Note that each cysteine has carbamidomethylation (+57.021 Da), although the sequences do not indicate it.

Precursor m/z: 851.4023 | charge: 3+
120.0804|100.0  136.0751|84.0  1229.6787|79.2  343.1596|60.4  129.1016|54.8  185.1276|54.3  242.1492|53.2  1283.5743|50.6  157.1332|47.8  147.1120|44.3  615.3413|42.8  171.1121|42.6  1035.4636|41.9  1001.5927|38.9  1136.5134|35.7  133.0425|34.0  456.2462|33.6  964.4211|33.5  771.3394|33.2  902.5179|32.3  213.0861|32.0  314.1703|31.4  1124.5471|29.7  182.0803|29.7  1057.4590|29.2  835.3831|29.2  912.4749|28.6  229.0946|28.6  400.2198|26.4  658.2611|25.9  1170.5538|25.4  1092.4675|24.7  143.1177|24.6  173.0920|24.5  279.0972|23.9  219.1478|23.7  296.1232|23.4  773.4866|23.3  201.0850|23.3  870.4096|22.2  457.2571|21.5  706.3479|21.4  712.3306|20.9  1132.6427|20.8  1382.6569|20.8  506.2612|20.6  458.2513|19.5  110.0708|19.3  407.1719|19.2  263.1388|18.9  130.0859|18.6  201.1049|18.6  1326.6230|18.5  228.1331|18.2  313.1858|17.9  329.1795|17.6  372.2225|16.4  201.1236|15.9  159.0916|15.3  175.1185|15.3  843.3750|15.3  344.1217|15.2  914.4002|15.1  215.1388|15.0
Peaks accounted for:
y(1)+ +K	147.1120
y(4)+ +EMV	506.2612
y(6)+ +AE	706.3479
y(7)+ +E	835.3831
y(8)+ +E	964.4211
y(9)+ +A	1035.4636
y(10)+ +T	1136.5134
y(11)+ +F	1283.5743
y(12)+ +V	1382.6569
b(2)+ +GL	171.1121
b(3)+ +A	242.1492
b(4)+ +A	313.1858
b(5)+ +S	400.2198
b(12)+	1057.4590
b(13)+ +I	1170.5538
y(1)-H2O+	129.1016
y(1)-NH3+	130.0859
a(2)+	143.1177
a(5)+	372.2225
imm(F)	120.0804
imm(C(cam))	133.0425
Proposed peptide: GLAASPGSACGQIVFTAEEAEEMVK, very high
Mods: only the fixed ones | Formula: C108H174N28O39S2 | Theoretical neutral mass: 2551.1934 Da | Cleavages seen: 14 of 24 | Measured neutral mass: 2551.185 Da

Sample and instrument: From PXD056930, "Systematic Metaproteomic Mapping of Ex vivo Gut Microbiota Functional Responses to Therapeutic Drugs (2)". Recorded for this sample: organism: human gut metagenome; material: feces (ex vivo cultured gut microbiota). enzyme=trypsin. Run on Orbitrap Exploris 480, fragmented with HCD.